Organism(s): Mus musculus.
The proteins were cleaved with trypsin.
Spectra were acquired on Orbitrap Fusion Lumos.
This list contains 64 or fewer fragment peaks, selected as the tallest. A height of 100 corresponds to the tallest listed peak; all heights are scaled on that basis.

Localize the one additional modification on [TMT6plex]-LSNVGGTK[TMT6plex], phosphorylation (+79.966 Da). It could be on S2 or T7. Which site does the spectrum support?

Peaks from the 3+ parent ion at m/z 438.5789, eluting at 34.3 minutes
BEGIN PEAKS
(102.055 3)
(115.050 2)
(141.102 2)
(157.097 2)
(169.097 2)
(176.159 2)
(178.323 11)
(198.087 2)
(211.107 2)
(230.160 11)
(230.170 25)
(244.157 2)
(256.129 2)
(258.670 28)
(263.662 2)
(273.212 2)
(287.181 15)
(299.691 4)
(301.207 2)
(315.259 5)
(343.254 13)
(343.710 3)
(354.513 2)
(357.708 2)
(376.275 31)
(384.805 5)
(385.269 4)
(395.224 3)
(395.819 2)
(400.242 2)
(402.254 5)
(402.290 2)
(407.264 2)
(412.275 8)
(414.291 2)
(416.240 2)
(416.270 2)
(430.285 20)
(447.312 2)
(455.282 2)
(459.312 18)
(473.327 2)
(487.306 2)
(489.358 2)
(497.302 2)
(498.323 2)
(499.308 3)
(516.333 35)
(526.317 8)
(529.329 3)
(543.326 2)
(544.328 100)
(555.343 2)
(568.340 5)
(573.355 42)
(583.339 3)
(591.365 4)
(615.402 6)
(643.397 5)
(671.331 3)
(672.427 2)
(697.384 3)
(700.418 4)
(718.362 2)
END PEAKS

Site: T7. Peptide: [TMT6plex]-LSNVGGT[Phospho]K[TMT6plex]. ion(s): b2 at 430.285, b3 at 544.328 and b4 at 643.397 | fits: T7 | does not fit: S2.

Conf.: 0.99
Annotated peaks: 544.33 b3, 573.36 y4-H3PO4, 516.33 a3, 376.28 y1, 258.67 y3-H3PO4++, 230.17 whole tag, 430.29 b2, 459.31 y2-H3PO4, 287.18 y4-H3PO4++, 343.25 b1, 230.16 y2-H3PO4++, 526.32 b3-H2O, 412.28 b2-H2O, 615.40 a4, 315.26 a1, 643.40 b4, 700.42 b5, 671.33 y4, 402.29 a2, 157.10 int. VG, 115.05 int. GG, 672.43 y5-H3PO4